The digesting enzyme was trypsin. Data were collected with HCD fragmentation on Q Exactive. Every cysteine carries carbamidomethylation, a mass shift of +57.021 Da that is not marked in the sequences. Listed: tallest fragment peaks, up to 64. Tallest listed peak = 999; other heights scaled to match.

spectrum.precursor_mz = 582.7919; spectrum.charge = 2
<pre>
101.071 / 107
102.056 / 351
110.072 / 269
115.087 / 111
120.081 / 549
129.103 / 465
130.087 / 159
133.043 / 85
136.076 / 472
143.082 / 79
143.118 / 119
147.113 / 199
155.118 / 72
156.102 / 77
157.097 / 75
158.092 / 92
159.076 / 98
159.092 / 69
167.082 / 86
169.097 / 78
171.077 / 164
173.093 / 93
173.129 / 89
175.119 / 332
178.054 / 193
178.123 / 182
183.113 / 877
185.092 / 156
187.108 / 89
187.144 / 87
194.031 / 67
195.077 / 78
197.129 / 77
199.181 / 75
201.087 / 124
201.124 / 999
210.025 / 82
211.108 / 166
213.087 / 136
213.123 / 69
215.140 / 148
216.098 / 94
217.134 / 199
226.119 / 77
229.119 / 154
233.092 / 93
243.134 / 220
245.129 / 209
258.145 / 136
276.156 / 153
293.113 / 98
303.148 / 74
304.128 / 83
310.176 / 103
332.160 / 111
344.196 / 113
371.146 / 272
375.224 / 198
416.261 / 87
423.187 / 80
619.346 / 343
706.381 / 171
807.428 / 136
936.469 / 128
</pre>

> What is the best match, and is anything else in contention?
  EVETSPFVEK - 0.99

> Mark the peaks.
  102.056 a1
  120.081 imm. F
  129.103 y1-H2O
  130.087 y1-NH3
  147.113 y1
  201.124 a2
  211.108 b2-H2O
  229.119 b2
  258.145 y2-H2O
  276.156 y2
  310.176 y5++
  332.160 int(SPF)
  344.196 int(PFV)
  375.224 y3
  619.346 y5
  706.381 y6
  807.428 y7
  936.469 y8